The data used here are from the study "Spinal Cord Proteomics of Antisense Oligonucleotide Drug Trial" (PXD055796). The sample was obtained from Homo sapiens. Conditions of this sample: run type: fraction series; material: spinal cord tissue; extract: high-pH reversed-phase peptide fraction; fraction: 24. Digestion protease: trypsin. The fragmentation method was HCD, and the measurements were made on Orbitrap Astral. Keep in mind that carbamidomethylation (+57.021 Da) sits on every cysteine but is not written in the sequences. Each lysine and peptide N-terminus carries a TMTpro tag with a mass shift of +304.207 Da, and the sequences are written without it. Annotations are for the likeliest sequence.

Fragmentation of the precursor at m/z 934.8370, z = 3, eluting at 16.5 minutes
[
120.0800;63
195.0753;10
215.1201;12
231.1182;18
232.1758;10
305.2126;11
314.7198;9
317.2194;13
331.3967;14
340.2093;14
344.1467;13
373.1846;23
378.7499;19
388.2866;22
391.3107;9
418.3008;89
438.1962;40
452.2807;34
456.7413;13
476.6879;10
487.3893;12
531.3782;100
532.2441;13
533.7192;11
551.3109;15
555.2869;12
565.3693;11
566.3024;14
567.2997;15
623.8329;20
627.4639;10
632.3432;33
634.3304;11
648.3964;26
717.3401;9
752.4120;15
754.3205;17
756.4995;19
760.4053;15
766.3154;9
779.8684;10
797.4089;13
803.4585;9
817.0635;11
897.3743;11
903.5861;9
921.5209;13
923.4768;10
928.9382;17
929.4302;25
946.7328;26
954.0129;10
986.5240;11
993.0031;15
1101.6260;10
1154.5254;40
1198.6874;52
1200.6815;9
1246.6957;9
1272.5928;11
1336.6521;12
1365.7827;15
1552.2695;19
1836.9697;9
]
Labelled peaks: y2+ (565.3693); b1+ (418.3008); b2+ (531.3782); b4+ (756.4995); b8+ (1246.6957); y5-NH3+ (923.4768); y7-CH4SO+ (1101.6260); y8-CH4SO+ (1198.6874); internal LDD (344.1467); Imm-F (120.0800)
Possible sequences:
1. ILPQFLDDFFPPQDIM[+15.9949]NK - 90%
PTMs: oxidation on M16
Precursor mass error: -2.4 ppm
Explained intensity: 31%
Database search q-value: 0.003
From protein: Huntingtin (HTT, P42858)
Measured neutral mass: 2801.489 Da
Order not fixed by the main ion series: P3-Q4, F5-D8, F9-M16, N17-K18